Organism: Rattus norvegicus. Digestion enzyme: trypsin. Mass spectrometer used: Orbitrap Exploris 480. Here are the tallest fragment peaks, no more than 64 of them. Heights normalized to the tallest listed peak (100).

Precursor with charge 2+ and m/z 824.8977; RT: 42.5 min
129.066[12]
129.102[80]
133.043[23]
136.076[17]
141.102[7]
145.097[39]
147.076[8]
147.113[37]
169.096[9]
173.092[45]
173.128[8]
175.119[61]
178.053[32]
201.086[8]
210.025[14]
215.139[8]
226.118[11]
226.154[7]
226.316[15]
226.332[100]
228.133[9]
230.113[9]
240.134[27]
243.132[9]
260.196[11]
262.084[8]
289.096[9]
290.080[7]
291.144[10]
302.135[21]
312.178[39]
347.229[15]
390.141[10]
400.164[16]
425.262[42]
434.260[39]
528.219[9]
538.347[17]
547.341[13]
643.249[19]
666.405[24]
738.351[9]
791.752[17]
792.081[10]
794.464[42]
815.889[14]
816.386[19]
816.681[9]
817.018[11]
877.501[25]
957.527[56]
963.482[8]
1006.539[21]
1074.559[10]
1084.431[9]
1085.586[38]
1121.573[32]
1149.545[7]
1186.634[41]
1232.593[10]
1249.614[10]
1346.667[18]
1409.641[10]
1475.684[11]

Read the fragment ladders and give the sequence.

The precursor m/z of 824.8977 at charge 2+ translates to a neutral mass of 1647.781 Da.

y series from the C-terminal end, starting value H2O + H+ (19.018):
y1 147.113: +128.095 = K
y2 260.196: +113.083 = L/I
y3 347.229: +87.033 = S
y4 434.260: +87.031 = S
y5 547.341: +113.081 = L/I
y ion 877.501: +330.160 = an unread stretch
y ion 1006.539: +129.038 = E
y ion 1121.573: +115.034 = D
y ion 1249.614: +128.041 = Q
y ion 1409.641: +160.027 = C(+57.02)
Last y -> MH+ (whole peptide): 239.15 = an unread stretch

b series from the N-terminal end, starting value H+ (1.007):
b ion 240.134: +239.127 = an unread stretch
b ion 400.164: +160.030 = C(+57.02)
b ion 528.219: +128.055 = Q
b ion 643.249: +115.030 = D

So far the sequence reads [239.127 Da]C[+57.0215]QDE[330.160 Da]LSSLK, with masses in place of the unread parts. L stands for leucine or isoleucine, which have the same mass.

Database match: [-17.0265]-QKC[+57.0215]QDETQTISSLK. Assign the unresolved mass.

[-17.0265]-QK weighs 239.127, for the gap of 239.127.
TQT weighs 330.154, for the gap of 330.160.
The peptide's calculated mass is 1647.777 Da.

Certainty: 99%
Annotated peaks: 129.102 = y_1-H2O, 434.260 = y_4, 147.113 = y_1, 1121.573 = y_10, 240.134 = b_2, 877.501 = y_8, 133.043 = imm(C(cam)), 1006.539 = y_9, 643.249 = b_5, 816.386 = precursor-NH3++, 400.164 = b_3, 347.229 = y_3, 815.889 = precursor-H2O++, 547.341 = y_5, 260.196 = y_2, 1232.593 = y_11-NH3, 1249.614 = y_11, 1409.641 = y_12, 528.219 = b_4, 1084.431 = b_9-H2O